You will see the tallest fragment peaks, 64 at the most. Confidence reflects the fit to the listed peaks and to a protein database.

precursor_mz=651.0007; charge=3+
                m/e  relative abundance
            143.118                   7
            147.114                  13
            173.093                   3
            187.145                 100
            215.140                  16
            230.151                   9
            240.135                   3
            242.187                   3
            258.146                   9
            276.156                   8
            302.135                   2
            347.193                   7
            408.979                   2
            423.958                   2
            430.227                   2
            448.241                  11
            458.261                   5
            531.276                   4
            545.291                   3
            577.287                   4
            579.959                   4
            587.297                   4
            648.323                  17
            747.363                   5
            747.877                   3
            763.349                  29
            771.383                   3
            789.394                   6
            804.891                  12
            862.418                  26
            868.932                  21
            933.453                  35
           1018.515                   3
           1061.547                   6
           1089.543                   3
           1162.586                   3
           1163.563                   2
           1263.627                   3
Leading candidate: TLK(+58.01)GETTTKAVDAETAEK 65%
Precursor neutral mass: 1949.980 Da
Peaks accounted for: 187.145: a2 | 933.453: y9 | 763.349: y7 | 862.418: y8 | 868.932: y16++ | 648.323: y6 | 215.140: b2 | 147.114: y1 | 448.241: y4 | 258.146: y2-H2O | 230.151: internal-TK | 276.156: y2 | 347.193: y3 | 1061.547: y10 | 789.394: b7 | 747.363: y14++ | 458.261: b4 | 577.287: y5 | 587.297: b5 | 531.276: y10++ | 545.291: b10++ | 1263.627: y12 | 1162.586: y11 | 771.383: b7-H2O | 173.093: internal-TA | 302.135: internal-AET | 430.227: y4-H2O

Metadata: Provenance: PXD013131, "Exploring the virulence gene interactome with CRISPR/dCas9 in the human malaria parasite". The origin of the sample is Plasmodium falciparum 3D7. Recorded for this sample: strain: 3D7. Proteolytic enzyme: trypsin. Mass spectrometer Q Exactive HF-X, fragmentation HCD.